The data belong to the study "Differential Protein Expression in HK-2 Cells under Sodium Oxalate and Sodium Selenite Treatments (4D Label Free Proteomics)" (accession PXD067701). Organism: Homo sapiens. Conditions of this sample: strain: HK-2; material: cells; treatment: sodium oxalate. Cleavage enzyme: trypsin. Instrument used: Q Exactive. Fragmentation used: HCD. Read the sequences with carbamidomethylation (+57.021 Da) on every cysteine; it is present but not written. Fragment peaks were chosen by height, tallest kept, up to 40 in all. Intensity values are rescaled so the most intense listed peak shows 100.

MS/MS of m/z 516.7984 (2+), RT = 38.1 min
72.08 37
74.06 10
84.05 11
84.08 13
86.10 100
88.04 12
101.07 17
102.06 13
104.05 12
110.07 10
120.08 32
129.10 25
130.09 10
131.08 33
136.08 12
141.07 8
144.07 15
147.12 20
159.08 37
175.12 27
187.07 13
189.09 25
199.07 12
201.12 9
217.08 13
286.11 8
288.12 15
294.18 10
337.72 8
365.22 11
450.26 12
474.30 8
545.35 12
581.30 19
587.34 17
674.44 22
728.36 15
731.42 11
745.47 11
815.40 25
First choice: SAEAPVLFAK (0.70)
Assignments: imm. L/I = 86.10, b2 = 159.08, imm. V = 72.08, a2 = 131.08, imm. F = 120.08, y1-H2O = 129.10, y6 = 674.44, y1 = 147.12, b3 = 288.12, imm. E = 102.06, imm. K-NH3 = 84.08, y3 = 365.22, y7 = 745.47, imm. E-H2O = 84.05, y1-NH3 = 130.09, y2-NH3 = 201.12, b2-H2O = 141.07, y6++ = 337.72